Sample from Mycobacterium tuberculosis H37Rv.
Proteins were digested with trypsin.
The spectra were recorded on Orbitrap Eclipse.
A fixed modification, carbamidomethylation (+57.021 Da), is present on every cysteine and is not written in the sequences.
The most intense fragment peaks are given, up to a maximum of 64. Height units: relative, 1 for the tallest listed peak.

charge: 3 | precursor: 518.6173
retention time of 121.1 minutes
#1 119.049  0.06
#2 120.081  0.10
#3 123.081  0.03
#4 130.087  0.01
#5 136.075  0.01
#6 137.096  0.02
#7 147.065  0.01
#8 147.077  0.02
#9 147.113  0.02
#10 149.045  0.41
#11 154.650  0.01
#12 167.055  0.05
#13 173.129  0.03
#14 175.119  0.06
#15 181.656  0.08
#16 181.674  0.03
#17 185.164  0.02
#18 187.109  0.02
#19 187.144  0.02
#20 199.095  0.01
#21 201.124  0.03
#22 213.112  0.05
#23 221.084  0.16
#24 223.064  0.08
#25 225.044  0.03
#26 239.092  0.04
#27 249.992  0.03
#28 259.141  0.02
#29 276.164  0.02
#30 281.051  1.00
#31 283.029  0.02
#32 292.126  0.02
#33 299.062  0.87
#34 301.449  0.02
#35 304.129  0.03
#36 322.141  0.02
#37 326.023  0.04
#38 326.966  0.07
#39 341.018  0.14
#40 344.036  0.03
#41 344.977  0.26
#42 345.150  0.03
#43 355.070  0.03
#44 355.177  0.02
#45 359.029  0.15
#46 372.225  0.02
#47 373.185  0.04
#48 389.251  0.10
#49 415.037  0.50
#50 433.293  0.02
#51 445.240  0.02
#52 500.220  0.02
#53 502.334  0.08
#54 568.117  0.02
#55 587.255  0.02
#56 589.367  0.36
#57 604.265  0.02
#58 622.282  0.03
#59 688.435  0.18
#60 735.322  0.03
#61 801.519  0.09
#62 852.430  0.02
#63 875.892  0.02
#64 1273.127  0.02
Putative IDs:
- SSFVNSMLVSLLTR, probability 0.99
PTMs: none
Formula: C68H116N18O21S
Calculated mass: 1552.8283 Da
Error: +1.1 ppm
Matched intensity: 20%
Protein match: DNA translocase FtsK (ftsK, P9WNA3)
Organism: Mycobacterium tuberculosis
Measured neutral mass: 1552.830 Da
Assigned peaks: y1 +R 175.119, y2 +T 276.164, y3 +L 389.251, y4 +L 502.334, y5 +S 589.367, y6 +V 688.435, y7 +L 801.519, b3 +SSF 322.141, b6 +VNS 622.282, y2-NH3 259.141, y3-NH3 372.225, b3-H2O 304.129, a2 147.077, F immonium 120.081